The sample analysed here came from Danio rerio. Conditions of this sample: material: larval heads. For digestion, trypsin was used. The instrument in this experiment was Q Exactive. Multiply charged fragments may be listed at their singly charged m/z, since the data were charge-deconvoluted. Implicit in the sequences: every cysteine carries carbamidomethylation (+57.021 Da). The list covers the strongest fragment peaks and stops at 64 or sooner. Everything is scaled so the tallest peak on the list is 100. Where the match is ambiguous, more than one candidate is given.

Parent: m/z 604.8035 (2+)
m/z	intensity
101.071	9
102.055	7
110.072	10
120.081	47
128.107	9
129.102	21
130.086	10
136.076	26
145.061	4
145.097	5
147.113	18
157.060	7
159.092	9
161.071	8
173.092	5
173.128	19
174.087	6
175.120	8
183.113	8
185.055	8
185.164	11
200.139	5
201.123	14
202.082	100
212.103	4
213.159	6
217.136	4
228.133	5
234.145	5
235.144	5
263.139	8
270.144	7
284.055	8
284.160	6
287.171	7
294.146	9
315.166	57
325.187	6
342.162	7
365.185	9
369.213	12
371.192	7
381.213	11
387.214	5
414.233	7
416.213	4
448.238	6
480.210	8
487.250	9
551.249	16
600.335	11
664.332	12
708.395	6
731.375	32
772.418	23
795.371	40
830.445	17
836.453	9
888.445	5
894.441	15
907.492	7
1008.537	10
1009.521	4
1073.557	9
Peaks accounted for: 147.11 (y1), 294.15 (y2), 365.19 (y3), 480.21 (y4), 551.25 (y5), 664.33 (y6), 795.37 (y7), 894.44 (y8), 202.08 (b2), 315.17 (b3), 414.23 (b4), 129.10 (y1-18), 130.09 (y1-17), 416.21 (y4-64), 487.25 (y5-64), 600.34 (y6-64), 731.38 (y7-64), 830.45 (y8-64), 185.06 (b2-17), 174.09 (a2), 287.17 (a3), 371.19 (int(IADA))
Putative peptide: SNLVMIADAM(ox)K
Estimated confidence: secure, 99%
Calculated mass: 1207.5941 Da | Species: Danio rerio | Stretches of unproven order: S1-N2